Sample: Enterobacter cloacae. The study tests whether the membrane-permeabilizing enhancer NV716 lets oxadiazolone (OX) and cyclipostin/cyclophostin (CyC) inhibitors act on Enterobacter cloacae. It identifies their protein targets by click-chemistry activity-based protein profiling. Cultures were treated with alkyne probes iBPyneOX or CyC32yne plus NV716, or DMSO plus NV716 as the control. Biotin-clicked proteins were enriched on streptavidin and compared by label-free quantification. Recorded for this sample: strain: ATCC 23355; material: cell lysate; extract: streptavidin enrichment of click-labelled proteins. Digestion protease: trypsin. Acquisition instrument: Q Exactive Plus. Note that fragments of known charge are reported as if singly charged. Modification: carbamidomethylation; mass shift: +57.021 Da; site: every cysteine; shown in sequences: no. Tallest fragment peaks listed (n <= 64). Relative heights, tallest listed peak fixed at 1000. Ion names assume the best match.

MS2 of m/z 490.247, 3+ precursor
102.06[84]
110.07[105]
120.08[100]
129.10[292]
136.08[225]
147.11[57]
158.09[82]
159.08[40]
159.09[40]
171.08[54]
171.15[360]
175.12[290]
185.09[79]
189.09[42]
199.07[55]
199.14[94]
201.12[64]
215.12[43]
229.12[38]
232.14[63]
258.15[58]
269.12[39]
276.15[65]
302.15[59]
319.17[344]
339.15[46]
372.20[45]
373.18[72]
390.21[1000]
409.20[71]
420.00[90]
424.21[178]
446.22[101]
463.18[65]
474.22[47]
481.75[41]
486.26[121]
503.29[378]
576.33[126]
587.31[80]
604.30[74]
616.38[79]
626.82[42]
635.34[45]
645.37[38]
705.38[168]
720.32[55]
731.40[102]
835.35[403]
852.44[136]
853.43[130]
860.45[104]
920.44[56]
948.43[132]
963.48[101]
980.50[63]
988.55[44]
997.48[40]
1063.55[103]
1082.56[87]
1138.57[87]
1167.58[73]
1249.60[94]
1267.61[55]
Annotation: 390.21 (y4), 835.35 (b7-18), 503.29 (y5), 319.17 (y3), 175.12 (y1), 136.08 (imm. Y), 948.43 (b8-18), 486.26 (internal-KEDL), 860.45 (y8), 731.40 (y7), 102.06 (a1), 158.09 (y1-17), 616.38 (y6), 373.18 (internal-KED), 463.18 (b4-18), 201.12 (internal-DL-28), 232.14 (y2), 302.15 (y3-17), 258.15 (internal-KE), 199.07 (b2-18), 720.32 (b6-18), 474.22 (internal-TKED), 372.20 (y4-18), 988.55 (y9), 215.12 (y2-17), 189.09 (a2), 626.82 (y11^2), 159.08 (internal-AS), 229.12 (internal-DL)
Rank 1: ESYTKEDLLASGR
Confidence: 99%
Other contenders: n/a
Chemical formula: C62H101N17O24 | Calculated mass: 1467.7205 Da | Intensity explained: 55% | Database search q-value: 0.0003 | From protein: 3-hydroxydecanoyl-[acyl-carrier-protein] dehydratase (fabA, A0A7H8ULY8) | Protein's organism: Enterobacter cloacae | Order not fixed by the main ion series: E1-S2, Y3-T4